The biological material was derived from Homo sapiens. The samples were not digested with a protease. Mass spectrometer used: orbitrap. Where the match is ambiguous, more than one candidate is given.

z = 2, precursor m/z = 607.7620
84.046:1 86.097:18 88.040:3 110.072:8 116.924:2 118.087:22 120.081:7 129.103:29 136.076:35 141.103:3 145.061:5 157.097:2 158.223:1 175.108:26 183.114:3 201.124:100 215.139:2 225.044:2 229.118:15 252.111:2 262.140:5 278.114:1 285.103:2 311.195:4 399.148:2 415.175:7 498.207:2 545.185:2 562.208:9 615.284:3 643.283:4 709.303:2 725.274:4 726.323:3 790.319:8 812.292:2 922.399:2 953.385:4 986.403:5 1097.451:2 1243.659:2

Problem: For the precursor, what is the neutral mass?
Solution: Using (m/z − 1.00728) × 2, the mass is 1213.509 Da.

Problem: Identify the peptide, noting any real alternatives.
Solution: DIYNHM[Oxidation]YSGV
Estimated confidence: very strong, 99%

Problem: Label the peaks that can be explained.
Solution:
86.097,imm(L/I)
88.040,a1
110.072,imm(H)
118.087,y1
136.076,imm(Y)
145.061,int SG
157.097,y2-H2O
175.108,y2
201.124,a2
229.118,b2
252.111,int NH
262.140,y3
278.114,int YN
285.103,int HM[Oxidation]
399.148,int NHM[Oxidation]
415.175,int YNH
562.208,int YNHM[Oxidation]
643.283,b5
709.303,y6
726.323,b6-CH4SO
790.319,b6
953.385,b7
986.403,y8
1097.451,b9